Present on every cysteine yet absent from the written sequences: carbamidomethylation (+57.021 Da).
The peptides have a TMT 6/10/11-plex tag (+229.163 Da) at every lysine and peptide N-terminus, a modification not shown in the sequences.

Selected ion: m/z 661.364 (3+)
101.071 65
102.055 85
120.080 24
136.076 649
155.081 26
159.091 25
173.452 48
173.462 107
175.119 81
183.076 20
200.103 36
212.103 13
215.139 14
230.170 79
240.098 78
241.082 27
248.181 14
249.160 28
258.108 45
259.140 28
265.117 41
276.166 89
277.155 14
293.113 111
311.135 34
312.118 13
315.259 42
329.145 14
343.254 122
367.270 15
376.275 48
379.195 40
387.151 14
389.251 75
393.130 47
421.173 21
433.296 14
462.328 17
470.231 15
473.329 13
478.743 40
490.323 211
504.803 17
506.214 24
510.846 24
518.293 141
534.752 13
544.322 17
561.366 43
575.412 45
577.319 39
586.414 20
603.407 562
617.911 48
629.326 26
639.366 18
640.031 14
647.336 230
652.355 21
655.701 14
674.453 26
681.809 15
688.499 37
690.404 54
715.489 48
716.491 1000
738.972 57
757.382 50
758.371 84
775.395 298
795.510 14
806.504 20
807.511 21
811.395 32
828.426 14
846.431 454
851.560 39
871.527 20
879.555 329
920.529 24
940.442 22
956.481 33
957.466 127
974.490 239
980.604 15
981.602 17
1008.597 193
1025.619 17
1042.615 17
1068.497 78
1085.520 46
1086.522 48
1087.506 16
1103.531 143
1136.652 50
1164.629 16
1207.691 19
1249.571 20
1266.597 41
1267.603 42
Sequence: IFLLYEQAQEEITR
Probability correct: 0.99
Modified residues: only the fixed ones
Chemical formula: C88[13C]4H145N20[15N]O27
Calculated monoisotopic mass: 1981.0723 Da
Explained intensity: 84%
Bond coverage: 13 of 13
Protein: Testis-specific gene 10 protein (TSGA10, Q9BZW7)
Location: 64-77
Observed mass: 1981.070 Da
Order taken from the database: none
Fragment matches:
  716.491 b4
  136.076 imm Y
  603.407 b3
  846.431 y7
  879.555 b5
  775.395 y6
  974.490 y8
  647.336 y5
  490.323 b2
  1008.597 b6
  1103.531 y9
  518.293 y4
  957.466 y8-NH3
  343.254 b1
  293.113 internal YE
  276.166 y2
  102.055 imm E
  758.371 y6-NH3
  175.119 y1
  230.170 tag ion
  240.098 internal EQ-H2O
  389.251 y3
  101.071 imm Q
  757.382 y6-H2O
  1136.652 b7
  1086.522 y9-H2O 13C
  1085.520 y9-H2O
  575.412 a3
  258.108 internal EQ
  1267.603 y10 13C
  315.259 a1
  265.117 internal YE-CO
  1266.597 y10
  478.743 y8-H2O^2
  379.195 y6-H2O^2
  851.560 a5
  688.499 a4
  200.103 internal QA
  311.135 internal EQA-H2O
  956.481 y8-H2O
  259.140 y2-NH3
  249.160 internal LY-CO
  629.326 y5-H2O
  120.080 imm F
  421.173 internal YEQ
  1249.571 y10-NH3
  1207.691 b8
  981.602 a6 13C
  462.328 a2
  980.604 a6
  215.139 internal IT
  828.426 y7-H2O
  387.151 internal QEE
  329.145 internal EQA
  277.155 internal LY

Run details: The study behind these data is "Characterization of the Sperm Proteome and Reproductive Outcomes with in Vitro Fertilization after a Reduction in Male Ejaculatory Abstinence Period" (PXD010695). Sample organism: Homo sapiens. Sample conditions: material: sperm from semen; clinical group: normal. The protease used was trypsin. The instrument in this experiment was Orbitrap Fusion; ions were fragmented by HCD.